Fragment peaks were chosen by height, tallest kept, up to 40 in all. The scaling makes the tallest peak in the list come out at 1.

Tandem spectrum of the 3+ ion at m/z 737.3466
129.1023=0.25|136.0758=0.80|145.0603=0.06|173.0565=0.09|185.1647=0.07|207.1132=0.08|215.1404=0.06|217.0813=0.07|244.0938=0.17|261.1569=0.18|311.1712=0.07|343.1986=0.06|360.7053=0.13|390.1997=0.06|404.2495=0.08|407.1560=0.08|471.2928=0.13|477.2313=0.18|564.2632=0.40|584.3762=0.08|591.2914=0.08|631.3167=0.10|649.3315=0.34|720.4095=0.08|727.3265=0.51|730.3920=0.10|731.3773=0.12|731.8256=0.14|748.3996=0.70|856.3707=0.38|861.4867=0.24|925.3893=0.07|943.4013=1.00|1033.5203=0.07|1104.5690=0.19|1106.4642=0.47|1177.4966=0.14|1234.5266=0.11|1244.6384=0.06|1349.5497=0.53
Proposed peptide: YNKGSVVIN[Deamidated]GAYSEYSSENK (very strong)
PTMs: deamidation on N9
Elemental formula: C96H144N24O36
Monoisotopic mass: 2209.0175 Da
Matched intensity: 89%
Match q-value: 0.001
From protein: TonB-dependent receptor plug (Celly_0153, F0RGG3)
Position in protein: 292-311
Taxon: Cellulophaga lytica
Neutral mass: 2209.018 Da
Residues whose order the peaks leave open: Y1-V6, N19-K20
What each peak is: 261.16 -> y2 | 390.20 -> y3 | 477.23 -> y4 | 564.26 -> y5 | 727.33 -> y6 | 856.37 -> y7 | 943.40 -> y8 | 1106.46 -> y9 | 1177.50 -> y10 | 1234.53 -> y11 | 1349.55 -> y12 | 731.83 -> y13^2 | 649.33 -> b6 | 748.40 -> b7 | 861.49 -> b8 | 1104.57 -> b11 | 129.10 -> y1-H2O | 925.39 -> y8-H2O | 631.32 -> b6-H2O | 730.39 -> b7-H2O | 731.38 -> b7-NH3 | 720.41 -> a7 | 145.06 -> GS internal | 173.06 -> N[Deamidated]G internal | 217.08 -> SE internal | 244.09 -> EN internal | 343.20 -> GSVV internal | 407.16 -> N[Deamidated]GAY internal | 136.08 -> imm. Y

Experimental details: The study covers Cellulophaga lytica and Pseudosulfitobacter pseudonitzschiae. Conditions of this sample: material: cells from agar colonies; medium: RMAR agar (1.2% agar). Enzyme used for proteolysis: trypsin. Peptides were fragmented with HCD and the spectra were recorded on Orbitrap Exploris 480.